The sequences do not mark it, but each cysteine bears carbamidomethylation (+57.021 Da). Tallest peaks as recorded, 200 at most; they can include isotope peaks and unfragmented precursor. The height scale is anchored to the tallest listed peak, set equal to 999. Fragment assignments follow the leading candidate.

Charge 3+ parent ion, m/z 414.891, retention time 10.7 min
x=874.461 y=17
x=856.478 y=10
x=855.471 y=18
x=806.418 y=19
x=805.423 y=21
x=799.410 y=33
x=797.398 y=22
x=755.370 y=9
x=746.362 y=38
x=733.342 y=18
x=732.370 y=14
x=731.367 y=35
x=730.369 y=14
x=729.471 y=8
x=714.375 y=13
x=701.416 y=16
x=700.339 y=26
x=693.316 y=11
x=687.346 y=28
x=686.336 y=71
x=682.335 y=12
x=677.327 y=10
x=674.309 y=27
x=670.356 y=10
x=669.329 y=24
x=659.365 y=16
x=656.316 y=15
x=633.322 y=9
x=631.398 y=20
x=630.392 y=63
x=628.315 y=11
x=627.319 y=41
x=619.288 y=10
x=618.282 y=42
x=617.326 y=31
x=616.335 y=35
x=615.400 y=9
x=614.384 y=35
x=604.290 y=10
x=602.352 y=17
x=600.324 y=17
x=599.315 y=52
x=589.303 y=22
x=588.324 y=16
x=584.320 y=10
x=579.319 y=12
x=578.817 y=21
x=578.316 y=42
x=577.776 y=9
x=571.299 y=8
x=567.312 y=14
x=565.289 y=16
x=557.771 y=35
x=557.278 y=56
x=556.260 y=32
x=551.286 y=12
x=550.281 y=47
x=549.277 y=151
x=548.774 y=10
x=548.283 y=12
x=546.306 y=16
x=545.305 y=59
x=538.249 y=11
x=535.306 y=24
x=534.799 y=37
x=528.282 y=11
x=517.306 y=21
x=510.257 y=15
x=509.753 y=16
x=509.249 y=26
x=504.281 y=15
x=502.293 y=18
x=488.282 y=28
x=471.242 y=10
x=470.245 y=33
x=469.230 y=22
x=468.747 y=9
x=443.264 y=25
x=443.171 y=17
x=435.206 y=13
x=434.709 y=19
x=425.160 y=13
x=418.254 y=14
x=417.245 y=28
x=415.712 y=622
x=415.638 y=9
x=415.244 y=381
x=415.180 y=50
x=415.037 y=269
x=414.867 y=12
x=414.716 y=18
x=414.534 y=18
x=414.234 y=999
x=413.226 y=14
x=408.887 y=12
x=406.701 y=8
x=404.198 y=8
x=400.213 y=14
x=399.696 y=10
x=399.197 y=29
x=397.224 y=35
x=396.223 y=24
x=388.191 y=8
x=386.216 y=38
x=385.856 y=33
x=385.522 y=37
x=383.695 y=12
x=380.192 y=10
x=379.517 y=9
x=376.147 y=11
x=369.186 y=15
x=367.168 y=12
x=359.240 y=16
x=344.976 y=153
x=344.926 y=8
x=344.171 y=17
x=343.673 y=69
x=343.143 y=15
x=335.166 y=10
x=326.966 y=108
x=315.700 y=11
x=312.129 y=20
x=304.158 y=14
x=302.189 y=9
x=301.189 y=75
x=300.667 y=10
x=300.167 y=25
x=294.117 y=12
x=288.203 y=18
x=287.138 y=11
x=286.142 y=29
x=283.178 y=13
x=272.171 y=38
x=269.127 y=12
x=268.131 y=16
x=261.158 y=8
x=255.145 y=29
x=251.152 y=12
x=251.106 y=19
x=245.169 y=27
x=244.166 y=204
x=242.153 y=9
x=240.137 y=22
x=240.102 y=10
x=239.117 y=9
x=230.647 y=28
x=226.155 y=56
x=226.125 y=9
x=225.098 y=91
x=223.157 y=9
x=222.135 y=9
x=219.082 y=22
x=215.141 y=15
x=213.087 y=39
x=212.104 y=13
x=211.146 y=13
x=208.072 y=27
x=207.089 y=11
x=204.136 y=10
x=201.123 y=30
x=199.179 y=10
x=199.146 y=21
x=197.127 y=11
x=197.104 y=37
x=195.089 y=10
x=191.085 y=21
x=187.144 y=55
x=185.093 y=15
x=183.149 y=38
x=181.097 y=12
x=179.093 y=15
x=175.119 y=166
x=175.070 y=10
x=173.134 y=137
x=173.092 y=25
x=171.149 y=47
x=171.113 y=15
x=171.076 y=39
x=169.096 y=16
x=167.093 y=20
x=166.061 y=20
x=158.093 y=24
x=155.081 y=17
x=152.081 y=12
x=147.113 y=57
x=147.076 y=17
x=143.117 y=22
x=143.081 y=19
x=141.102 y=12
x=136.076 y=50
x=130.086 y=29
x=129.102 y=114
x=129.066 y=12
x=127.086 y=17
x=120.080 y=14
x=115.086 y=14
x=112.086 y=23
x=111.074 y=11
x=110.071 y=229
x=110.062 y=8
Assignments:
| m/z | ion |
|---|---|
| 175.119 | y(1) +R |
| 304.158 | y(2) +E |
| 417.245 | y(3) +L |
| 488.282 | y(4) +A |
| 545.305 | y(5) +G |
| 616.335 | y(6) +A |
| 855.471 | y(9) +PAA |
| 534.799 | y(11)(2+) +GR |
| 578.316 | y(12)(2+) +S |
| 175.070 | b(2) +SS |
| 388.191 | b(4) +GR |
| 627.319 | b(7) +PAA |
| 755.370 | b(9) +AG |
| 158.093 | y(1)-NH3 |
| 287.138 | y(2)-NH3 |
| 400.213 | y(3)-NH3 |
| 528.282 | y(5)-NH3 |
| 599.315 | y(6)-NH3 |
| 670.356 | y(7)-NH3 |
| 369.186 | b(9)-H2O(2+) |
| 147.076 | a(2) |
| 408.887 | precursor-H2O(3+) |
| 112.086 | imm. R-NH3 |
| 535.306 | y(11)(2+) M+1 |
| 546.306 | y(5) M+1 |
| 578.817 | y(12)(2+) M+1 |
| 579.319 | y(12)(2+) M+2 |
| 600.324 | y(6)-NH3 M+1 |
| 856.478 | y(9) M+1 |
Leading candidate: SSGRPAAAGALER [fairly high, 90%]
PTMs: none
Matched intensity: 10%
Cleavages seen: 9 of 12
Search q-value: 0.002
From protein: Malonyl-CoA decarboxylase, mitochondrial (MLYCD, A5PJC5)
Observed mass: 1241.651 Da
Order not fixed by the main ion series: G3-R4, P5-A7

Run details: Sample: Bos taurus. Enzymatic digestion was performed using trypsin. These are HCD spectra acquired on Q Exactive HF.